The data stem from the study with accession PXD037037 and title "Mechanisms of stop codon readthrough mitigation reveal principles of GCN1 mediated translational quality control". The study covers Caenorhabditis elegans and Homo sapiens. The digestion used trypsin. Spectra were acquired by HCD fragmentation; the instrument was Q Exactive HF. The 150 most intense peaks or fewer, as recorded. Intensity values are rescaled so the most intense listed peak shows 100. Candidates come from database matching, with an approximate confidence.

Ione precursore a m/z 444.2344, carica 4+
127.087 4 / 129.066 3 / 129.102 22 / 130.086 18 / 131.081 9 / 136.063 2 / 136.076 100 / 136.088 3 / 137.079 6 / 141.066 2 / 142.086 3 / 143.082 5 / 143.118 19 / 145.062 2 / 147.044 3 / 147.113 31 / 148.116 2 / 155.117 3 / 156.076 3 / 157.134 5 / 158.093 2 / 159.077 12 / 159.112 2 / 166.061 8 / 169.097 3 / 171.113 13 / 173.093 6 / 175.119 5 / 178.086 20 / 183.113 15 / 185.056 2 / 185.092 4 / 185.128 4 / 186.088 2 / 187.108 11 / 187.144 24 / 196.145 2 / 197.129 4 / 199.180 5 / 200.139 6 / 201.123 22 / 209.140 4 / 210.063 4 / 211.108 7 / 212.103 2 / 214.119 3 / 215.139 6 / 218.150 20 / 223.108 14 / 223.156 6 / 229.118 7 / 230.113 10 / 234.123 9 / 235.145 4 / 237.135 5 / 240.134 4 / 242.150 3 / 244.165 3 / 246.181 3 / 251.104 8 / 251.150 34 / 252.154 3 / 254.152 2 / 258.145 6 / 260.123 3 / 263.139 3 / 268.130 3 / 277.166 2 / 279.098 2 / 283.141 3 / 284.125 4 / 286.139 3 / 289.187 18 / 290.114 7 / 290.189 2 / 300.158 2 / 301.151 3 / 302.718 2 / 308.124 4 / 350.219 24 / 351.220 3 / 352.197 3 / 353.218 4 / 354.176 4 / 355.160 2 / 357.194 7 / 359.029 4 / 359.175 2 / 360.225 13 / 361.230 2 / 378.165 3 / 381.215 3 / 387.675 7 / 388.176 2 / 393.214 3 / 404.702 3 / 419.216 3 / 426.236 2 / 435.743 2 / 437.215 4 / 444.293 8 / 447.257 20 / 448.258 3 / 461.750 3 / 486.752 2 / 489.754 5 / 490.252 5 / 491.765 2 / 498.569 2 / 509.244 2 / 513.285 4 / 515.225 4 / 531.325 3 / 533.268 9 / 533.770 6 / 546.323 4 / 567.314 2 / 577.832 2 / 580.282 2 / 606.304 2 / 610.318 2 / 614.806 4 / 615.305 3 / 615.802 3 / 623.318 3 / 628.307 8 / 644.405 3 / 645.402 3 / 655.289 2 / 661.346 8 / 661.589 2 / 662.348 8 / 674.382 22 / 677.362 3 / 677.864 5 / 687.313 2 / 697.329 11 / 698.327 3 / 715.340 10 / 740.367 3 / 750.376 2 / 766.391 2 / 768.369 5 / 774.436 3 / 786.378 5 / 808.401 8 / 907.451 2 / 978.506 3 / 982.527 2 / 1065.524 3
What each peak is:
imm. Y	136.08
y1+	147.11
y1-H2O+	129.10
y2-NH3+	201.12
y2+	218.15
y5+	447.26
y1-NH3+	130.09
y3+	289.19
a2+	223.11
y4+	360.23
int(SAA)	230.11
b2+	251.10
y7+	661.35
b3-H2O+	290.11
int(SGL)	258.15
imm. Y 13C	137.08
y2-H2O+	200.14
y13++ 13C	677.86
b3+	308.12
b11++	614.81
y6+	546.32
int(HAID)	437.22
int(SGL-H2O)	240.13
int(AAA)	214.12
y13++	677.36
int(SAAA)	301.15
y5+ 13C	448.26
b11++ 13C	615.31
y8+	774.44
int(GLA)	242.15
b11++ 13C2	615.80
int(ANK(cm)H)	509.24
int(AID)	300.16
y4+ 13C	361.23
y1+ 13C	148.12
y10++	491.77
y10+	982.53
y3+ 13C	290.19
int(SAA-H2O)	212.10
Peptide call: YSGLANK(cm)HAIDVSAAAK
Conf.: 70%
Competing matches: none
Neutral mass: 1772.908 Da